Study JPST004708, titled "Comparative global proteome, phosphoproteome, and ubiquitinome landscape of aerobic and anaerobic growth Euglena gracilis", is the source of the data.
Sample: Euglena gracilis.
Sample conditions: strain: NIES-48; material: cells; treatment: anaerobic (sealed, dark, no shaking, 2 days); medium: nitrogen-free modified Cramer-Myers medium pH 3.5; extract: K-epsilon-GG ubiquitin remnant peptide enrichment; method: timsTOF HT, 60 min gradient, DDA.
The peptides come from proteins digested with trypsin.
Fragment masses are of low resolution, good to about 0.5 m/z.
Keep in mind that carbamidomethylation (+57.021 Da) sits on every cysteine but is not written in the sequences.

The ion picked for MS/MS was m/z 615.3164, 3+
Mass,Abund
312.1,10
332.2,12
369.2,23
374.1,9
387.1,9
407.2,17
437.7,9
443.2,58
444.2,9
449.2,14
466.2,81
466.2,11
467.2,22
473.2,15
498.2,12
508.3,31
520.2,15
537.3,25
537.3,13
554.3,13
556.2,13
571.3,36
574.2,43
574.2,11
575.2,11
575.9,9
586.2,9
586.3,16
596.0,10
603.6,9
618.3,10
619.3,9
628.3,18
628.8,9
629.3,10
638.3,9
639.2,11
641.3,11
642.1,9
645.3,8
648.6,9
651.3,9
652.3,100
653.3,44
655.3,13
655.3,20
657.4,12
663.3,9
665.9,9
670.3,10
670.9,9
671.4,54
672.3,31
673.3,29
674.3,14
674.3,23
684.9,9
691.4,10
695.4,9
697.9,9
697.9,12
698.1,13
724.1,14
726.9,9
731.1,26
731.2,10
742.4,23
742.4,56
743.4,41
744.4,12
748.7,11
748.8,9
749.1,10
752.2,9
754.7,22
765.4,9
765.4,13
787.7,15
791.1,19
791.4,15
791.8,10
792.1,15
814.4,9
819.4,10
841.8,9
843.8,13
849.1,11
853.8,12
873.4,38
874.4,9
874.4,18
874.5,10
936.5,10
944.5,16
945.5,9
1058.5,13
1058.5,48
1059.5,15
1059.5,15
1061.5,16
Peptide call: TVNQMVIGGAMAYTFLK 0.99
Chemical formula: C83H134N20O23S2
Monoisotopic mass: 1842.9372 Da
Mass error: -5.3 ppm
Bonds covered: 11 of 16
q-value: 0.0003
Protein match: Phosphoglycerate kinase (PGKS, Q66PT2)
Neutral mass: 1842.927 Da
Residues the ladder does not order: T1-N3, F15-K17
Ions assigned:
y3 407.2
b4 443.2
b4+i 444.2
y4 508.3
b5-H2O 556.2
b5 574.2
y11^2 586.3
b6-H2O 655.3
y5 671.4
y5+i 672.3
y6 742.4
y14^2 765.4
y7 873.4
y7+i 874.4
y8 944.5
y8+i 945.5
y10 1058.5
y10+i 1059.5